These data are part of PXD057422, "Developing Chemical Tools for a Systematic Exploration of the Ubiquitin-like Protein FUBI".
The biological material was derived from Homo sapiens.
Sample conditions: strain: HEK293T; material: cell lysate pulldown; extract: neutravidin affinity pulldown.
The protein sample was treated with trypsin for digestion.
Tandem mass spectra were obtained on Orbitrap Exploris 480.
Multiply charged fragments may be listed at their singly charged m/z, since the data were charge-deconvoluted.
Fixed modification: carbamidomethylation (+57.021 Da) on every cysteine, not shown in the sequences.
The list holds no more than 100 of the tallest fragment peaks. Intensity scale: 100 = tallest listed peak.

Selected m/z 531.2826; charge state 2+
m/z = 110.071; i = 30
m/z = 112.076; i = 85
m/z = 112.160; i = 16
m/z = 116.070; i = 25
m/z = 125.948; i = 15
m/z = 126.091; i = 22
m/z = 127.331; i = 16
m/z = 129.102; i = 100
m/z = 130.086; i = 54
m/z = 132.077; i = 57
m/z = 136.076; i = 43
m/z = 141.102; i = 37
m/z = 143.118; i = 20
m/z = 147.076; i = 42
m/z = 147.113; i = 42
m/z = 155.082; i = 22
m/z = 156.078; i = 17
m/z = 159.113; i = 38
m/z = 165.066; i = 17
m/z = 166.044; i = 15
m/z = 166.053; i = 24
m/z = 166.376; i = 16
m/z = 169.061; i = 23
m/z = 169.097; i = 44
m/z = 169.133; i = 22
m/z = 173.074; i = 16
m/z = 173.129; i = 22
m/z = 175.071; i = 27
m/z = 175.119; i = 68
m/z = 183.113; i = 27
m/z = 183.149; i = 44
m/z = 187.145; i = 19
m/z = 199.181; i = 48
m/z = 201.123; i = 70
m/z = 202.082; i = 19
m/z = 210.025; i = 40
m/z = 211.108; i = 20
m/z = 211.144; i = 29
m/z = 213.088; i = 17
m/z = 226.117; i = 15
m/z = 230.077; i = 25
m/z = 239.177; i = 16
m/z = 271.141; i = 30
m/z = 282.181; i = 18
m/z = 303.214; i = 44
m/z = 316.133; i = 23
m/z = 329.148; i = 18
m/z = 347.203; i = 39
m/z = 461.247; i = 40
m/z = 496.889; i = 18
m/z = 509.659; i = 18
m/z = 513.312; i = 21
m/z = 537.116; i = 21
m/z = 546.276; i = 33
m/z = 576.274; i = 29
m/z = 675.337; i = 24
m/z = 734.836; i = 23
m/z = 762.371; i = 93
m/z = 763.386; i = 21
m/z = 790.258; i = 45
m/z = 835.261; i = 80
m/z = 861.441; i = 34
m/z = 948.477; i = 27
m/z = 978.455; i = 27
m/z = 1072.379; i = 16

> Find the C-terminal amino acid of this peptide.
R (arginine).

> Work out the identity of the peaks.
173.129 [a2] | 175.119 [y1] | 183.113 [b2-H2O] | 201.123 [b2] | 282.181 [b3-H2O] | 461.247 [y4] | 576.274 [y5] | 675.337 [y6] | 762.371 [y7] | 861.441 [y8] | 948.477 [y9]

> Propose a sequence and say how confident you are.
LSVSVDGTQR
ID confidence: 99%
Not ruled out: none found

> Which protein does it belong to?
Propionyl-CoA carboxylase alpha chain, mitochondrial (PCCA, P05165), residues 603 to 612.

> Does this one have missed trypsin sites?
It has none.